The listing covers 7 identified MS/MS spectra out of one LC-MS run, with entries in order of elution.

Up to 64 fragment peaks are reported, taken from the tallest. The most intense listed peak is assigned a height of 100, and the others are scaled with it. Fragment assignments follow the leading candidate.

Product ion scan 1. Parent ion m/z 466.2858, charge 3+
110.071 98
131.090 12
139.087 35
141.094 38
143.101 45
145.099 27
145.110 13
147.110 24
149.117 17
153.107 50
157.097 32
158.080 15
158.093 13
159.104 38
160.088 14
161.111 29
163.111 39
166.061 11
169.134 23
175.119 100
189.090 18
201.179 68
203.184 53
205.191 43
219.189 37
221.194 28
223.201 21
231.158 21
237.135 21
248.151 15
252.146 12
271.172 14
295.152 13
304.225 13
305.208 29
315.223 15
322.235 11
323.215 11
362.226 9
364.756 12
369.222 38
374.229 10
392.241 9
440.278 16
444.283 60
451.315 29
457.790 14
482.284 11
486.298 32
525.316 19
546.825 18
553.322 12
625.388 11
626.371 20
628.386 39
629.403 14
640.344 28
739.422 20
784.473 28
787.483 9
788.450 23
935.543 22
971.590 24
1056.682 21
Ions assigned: 110.071: immonium H, 158.093: y1-NH3, 175.119: y1, 231.158: b1^2, 271.172: b2-NH3^2, 295.152: y2-NH3, 457.790: b6^2, 482.284: y4, 486.298: b7^2, 553.322: y5, 739.422: y7, 935.543: y9, 971.590: b7
Proposed peptide: [iTRAQ8plex]-RPVVSAGLHR with an M+1 precursor (0.99)
PTMs: an iTRAQ 8-plex tag on the N-terminus
Bonds covered: 6 of 9
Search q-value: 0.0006
Neutral mass: 1395.836 Da (M+1 peak)

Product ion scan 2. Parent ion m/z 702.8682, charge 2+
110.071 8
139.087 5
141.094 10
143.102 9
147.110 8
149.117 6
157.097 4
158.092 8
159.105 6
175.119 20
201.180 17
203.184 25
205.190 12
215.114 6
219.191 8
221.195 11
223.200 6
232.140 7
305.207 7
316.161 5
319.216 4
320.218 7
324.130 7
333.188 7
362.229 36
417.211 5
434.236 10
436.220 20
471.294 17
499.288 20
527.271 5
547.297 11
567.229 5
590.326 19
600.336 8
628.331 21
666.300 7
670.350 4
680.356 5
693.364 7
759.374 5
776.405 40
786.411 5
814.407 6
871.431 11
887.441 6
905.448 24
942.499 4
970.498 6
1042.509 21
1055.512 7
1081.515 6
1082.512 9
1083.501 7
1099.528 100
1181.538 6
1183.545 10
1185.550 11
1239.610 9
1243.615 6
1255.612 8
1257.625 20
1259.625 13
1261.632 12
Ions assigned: 110.071: immonium H, 157.097: int(GV), 158.092: y1-NH3, 175.119: y1, 215.114: y2-NH3, 232.140: y2, 316.161: y3-NH3, 333.188: y3, 362.229: b1, 417.211: y4-NH3, 434.236: y4, 436.220: b5^2, 471.294: a2, 499.288: b2, 527.271: b7-H2O^2, 590.326: y6, 600.336: a3, 628.331: b3, 693.364: precursor-H2O^2, 759.374: y7-NH3, 776.405: y7, 814.407: b4, 871.431: b5, 887.441: y8-H2O, 905.448: y8, 970.498: b6, 1042.509: y9
Proposed peptide: [iTRAQ8plex]-GHEWGVTTGR with an M+1 precursor (0.99)
PTMs: an iTRAQ 8-plex tag on the N-terminus
Bonds covered: 9 of 9
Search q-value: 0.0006
Neutral mass: 1403.722 Da (M+1 peak)

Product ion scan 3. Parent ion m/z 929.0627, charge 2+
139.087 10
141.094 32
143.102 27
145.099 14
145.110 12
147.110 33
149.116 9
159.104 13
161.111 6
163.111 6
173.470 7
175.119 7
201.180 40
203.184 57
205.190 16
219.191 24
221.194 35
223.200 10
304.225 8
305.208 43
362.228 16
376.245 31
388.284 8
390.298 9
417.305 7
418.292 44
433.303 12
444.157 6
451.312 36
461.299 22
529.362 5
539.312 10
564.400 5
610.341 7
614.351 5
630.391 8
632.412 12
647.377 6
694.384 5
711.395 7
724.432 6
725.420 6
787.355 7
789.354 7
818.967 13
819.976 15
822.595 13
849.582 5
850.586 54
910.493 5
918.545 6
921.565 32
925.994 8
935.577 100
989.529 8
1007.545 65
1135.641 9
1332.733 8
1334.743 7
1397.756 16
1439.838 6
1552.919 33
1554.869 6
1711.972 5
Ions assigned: 390.298: a1, 418.292: b1, 433.303: y1-H2O, 451.312: y1, 564.400: y2, 647.377: b6^2, 724.432: y3, 822.595: a2, 850.586: b2, 910.493: y5, 989.529: y6-H2O, 1007.545: y6, 1439.838: y7
Proposed peptide: [iTRAQ8plex]-LK[iTRAQ8plex]PGEC[Carbamidomethyl]LK[iTRAQ8plex] (0.99)
PTMs: an iTRAQ 8-plex tag on the N-terminus, an iTRAQ 8-plex tag on K2, carbamidomethylation on C6 and an iTRAQ 8-plex tag on K8
Bonds covered: 6 of 7
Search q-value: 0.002
Neutral mass: 1856.111 Da

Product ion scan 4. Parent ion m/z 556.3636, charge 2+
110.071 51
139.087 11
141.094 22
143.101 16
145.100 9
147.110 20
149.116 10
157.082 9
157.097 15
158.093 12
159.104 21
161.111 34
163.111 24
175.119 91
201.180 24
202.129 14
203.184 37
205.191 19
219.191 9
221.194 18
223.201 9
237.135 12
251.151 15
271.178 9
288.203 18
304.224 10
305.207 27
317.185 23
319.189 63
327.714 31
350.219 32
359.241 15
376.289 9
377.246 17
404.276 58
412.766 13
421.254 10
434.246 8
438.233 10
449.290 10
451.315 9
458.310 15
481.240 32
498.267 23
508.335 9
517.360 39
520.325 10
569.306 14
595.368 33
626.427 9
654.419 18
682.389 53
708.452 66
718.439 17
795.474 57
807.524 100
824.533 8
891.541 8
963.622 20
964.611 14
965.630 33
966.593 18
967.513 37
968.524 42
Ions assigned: 110.071: immonium H, 158.093: y1-NH3, 175.119: y1, 271.178: y2-NH3, 288.203: y2, 350.219: int(LHV), 359.241: y3, 376.289: a1, 377.246: b4^2, 404.276: b1, 412.766: b5^2, 421.254: int(LHVA), 458.310: y4, 517.360: b2, 595.368: y5, 626.427: a3, 654.419: b3, 708.452: y6, 824.533: b5
Proposed peptide: [iTRAQ8plex]-VLHVALR (0.99)
PTMs: an iTRAQ 8-plex tag on the N-terminus
Bonds covered: 6 of 6
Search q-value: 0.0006
Neutral mass: 1110.713 Da

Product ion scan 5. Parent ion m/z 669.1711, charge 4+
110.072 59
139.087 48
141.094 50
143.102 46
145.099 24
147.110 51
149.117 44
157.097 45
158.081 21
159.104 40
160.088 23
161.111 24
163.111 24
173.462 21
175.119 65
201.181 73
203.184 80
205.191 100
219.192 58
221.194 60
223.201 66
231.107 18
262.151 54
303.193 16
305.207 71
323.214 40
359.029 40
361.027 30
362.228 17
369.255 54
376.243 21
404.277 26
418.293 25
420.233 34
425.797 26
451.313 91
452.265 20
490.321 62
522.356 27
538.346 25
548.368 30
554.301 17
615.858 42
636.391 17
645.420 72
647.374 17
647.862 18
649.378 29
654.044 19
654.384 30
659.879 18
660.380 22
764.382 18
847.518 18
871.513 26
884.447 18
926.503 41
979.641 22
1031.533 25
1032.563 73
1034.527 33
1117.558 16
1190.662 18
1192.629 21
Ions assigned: 323.214: y3^2, 369.255: b1^2, 425.797: b2^2, 451.313: y1, 490.321: b3^2, 548.368: y2, 645.420: y3, 847.518: y10^2, 871.513: y5, 979.641: b3
Proposed peptide: [iTRAQ8plex]-K[iTRAQ8plex]IEPPPK[iTRAQ8plex]VPEPPK[iTRAQ8plex] with an M+1 precursor (0.99)
PTMs: an iTRAQ 8-plex tag on the N-terminus, an iTRAQ 8-plex tag on K1, an iTRAQ 8-plex tag on K7 and an iTRAQ 8-plex tag on K13
Bonds covered: 7 of 12
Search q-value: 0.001
Neutral mass: 2672.655 Da (M+1 peak)

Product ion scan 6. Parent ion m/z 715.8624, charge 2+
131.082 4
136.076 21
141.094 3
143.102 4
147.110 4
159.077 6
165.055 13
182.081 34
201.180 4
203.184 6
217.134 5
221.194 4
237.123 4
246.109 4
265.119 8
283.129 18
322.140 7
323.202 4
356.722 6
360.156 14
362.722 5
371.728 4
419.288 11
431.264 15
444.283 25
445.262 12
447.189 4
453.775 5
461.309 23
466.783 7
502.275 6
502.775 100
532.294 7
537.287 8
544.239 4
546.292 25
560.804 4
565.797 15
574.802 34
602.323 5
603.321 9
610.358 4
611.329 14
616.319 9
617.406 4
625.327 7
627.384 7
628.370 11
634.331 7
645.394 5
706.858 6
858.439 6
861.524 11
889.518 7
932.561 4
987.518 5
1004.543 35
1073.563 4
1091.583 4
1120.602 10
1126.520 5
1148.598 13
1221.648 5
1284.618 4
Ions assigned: 131.082: int(GT-CO), 136.076: immonium Y, 159.077: int(GT), 182.081: y1, 246.109: int(SGT), 265.119: y2-H2O, 283.129: y2, 322.140: y3-H2O, 360.156: int(PFD), 445.262: b5^2, 447.189: int(SPFD), 461.309: b1, 502.775: b6^2, 537.287: b7-H2O^2, 544.239: int(PSPFD), 546.292: b7^2, 565.797: b8-H2O^2, 574.802: b8^2, 616.319: b9-H2O^2, 617.406: a3, 625.327: b9^2, 627.384: b3-H2O, 628.370: b3-NH3, 645.394: b3, 706.858: precursor-H2O^2, 861.524: a5, 889.518: b5, 987.518: b6-NH3, 1004.543: b6, 1073.563: b7-H2O, 1091.583: b7, 1120.602: a8, 1148.598: b8
Proposed peptide: [iTRAQ8plex]-RPSPFDSGTY (0.99)
PTMs: an iTRAQ 8-plex tag on the N-terminus
Bonds covered: 7 of 9
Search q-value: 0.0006
Neutral mass: 1429.710 Da

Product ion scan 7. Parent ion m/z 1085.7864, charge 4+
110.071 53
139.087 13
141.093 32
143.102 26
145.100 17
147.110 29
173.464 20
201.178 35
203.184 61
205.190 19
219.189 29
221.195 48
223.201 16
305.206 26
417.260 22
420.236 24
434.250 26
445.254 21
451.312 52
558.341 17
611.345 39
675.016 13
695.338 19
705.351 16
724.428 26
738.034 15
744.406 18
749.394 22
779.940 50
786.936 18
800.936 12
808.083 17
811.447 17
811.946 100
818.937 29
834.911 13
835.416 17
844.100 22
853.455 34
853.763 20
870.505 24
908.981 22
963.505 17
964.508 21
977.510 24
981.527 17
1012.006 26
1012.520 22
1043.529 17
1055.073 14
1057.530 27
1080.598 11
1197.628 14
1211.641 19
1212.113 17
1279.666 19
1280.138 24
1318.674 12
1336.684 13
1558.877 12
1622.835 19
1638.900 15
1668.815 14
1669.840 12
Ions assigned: 110.071: immonium H, 434.250: b1, 445.254: int(PPLH), 451.312: y1, 558.341: int(PPLHL), 611.345: y2, 705.351: b12^3, 724.428: y3, 744.406: b7^2, 800.936: b8^2, 834.911: y12^2, 835.416: y12^2 13C, 908.981: b10^2, 963.505: y5-H2O, 964.508: y5-NH3, 977.510: b11^2, 981.527: y5, 1057.530: b12^2, 1080.598: y6, 1279.666: b16^2, 1668.815: y12
Proposed peptide: [iTRAQ8plex]-ESEK[iTRAQ8plex]QNYLSEHC[Carbamidomethyl]PPLHLPGSMSEVQELC[Carbamidomethyl]K[iTRAQ8plex] with an M+1 precursor (0.85)
PTMs: an iTRAQ 8-plex tag on the N-terminus, an iTRAQ 8-plex tag on K4, carbamidomethylation on C12, carbamidomethylation on C28 and an iTRAQ 8-plex tag on K29
Bonds covered: 13 of 28
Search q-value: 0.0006
Neutral mass: 4339.116 Da (M+1 peak)

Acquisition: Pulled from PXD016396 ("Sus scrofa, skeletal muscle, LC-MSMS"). Sample source (organism): Sus scrofa domesticus. The sample: run type: fraction series; strain: Duroc x Landrace x Large White crossbred; material: longissimus dorsi skeletal muscle; multiplexed diets: control (1.31% lysine), lysine deficiency (0.83% lysine), lysine rescue, pooled reference; fraction: 14. Digestion protease: trypsin. Acquired on Orbitrap Fusion with HCD.